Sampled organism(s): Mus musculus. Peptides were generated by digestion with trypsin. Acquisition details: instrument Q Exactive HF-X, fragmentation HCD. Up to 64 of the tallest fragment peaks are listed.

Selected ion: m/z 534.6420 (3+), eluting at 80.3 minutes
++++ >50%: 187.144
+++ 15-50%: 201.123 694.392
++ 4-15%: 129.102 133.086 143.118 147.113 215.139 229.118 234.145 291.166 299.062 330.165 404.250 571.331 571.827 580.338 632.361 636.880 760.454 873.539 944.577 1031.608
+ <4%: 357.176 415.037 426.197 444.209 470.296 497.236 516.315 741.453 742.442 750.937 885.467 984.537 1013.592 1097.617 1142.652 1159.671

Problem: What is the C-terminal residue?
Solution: Lysine, symbol K.

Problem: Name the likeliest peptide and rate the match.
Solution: TLDLQSALKEVIGSK (confident)

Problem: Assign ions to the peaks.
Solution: {"147.113": "y1", "234.145": "y2", "291.166": "y3", "404.250": "y4", "632.361": "y6", "760.454": "y7", "873.539": "y8", "944.577": "y9", "1031.608": "y10", "1159.671": "y11", "580.338": "y11++", "636.880": "y12++", "694.392": "y13++", "750.937": "y14++", "215.139": "b2", "330.165": "b3", "129.102": "y1-H2O", "742.442": "y7-H2O", "1013.592": "y10-H2O", "1142.652": "y11-NH3", "571.331": "y11-H2O++", "571.827": "y11-NH3++", "187.144": "a2", "201.123": "LD-CO internal", "229.118": "LD internal", "357.176": "DLQ internal", "444.209": "DLQS internal", "470.296": "LKEV internal"}

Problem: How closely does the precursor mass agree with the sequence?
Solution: From the calculated m/z, 534.6418, an error of +0.4 ppm follows.